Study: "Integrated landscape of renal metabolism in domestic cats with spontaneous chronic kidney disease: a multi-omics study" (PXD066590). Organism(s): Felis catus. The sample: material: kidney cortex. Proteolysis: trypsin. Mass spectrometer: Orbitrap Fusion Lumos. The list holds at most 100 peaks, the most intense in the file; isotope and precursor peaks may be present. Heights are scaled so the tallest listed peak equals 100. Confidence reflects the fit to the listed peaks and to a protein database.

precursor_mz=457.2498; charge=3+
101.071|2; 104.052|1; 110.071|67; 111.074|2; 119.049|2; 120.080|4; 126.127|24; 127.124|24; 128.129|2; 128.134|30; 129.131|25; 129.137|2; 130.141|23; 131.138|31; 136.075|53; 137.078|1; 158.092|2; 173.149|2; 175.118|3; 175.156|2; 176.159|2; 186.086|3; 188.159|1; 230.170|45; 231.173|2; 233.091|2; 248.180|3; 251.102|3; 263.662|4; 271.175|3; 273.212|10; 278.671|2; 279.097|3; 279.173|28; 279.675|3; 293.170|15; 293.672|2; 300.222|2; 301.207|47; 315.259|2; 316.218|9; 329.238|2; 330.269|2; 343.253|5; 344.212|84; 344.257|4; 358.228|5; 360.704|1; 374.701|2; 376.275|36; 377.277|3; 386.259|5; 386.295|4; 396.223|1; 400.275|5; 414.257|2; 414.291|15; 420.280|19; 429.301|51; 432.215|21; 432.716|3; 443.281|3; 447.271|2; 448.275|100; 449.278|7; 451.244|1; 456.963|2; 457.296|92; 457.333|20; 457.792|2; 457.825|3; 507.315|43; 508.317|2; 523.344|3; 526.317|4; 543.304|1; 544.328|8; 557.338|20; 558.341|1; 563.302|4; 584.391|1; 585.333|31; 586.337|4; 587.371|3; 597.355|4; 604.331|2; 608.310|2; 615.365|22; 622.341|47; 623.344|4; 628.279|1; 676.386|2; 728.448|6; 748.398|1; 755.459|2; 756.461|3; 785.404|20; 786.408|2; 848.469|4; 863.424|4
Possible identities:
- [+229.1629]-AFHYDMK[+229.1629], 99%
Chemical formula: C58[13C]8H98N12[15N]2O15S
Theoretical neutral mass: 1368.7266 Da
Explained intensity: 63%
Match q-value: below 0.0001
Protein match: Pantetheinase (VNN1, A0ABI7XC02)
Protein's organism: Felis catus
Observed mass: 1368.728 Da
Residues whose order the peaks leave open: none
Peak labels: 104.052 (immonium M); 110.071 (immonium H); 111.074 (immonium H M+1); 120.080 (immonium F); 126.127 (reporter ion); 127.124 (reporter ion); 128.129 (reporter ion); 128.134 (reporter ion); 129.131 (reporter ion); 129.137 (reporter ion); 130.141 (reporter ion); 131.138 (reporter ion); 136.075 (immonium Y); 137.078 (immonium Y M+1); 230.170 (intact tag); 231.173 (intact tag M+1); 251.102 (int(YD-CO)); 273.212 (a1+); 279.097 (int(YD)); 293.170 (b3++); 293.672 (b3++ M+1); 301.207 (b1+); 374.701 (b4++); 376.275 (y1+); 377.277 (y1+ M+1); 420.280 (a2+); 432.215 (b5++); 432.716 (b5++ M+1); 448.275 (b2+); 449.278 (b2+ M+1); 451.244 (parent-H2O+++); 507.315 (y2+); 508.317 (y2+ M+1); 557.338 (a3+); 558.341 (a3+ M+1); 585.333 (b3+); 586.337 (b3+ M+1); 604.331 (y3-H2O+); 622.341 (y3+); 623.344 (y3+ M+1); 748.398 (b4+); 785.404 (y4+); 786.408 (y4+ M+1); 863.424 (b5+)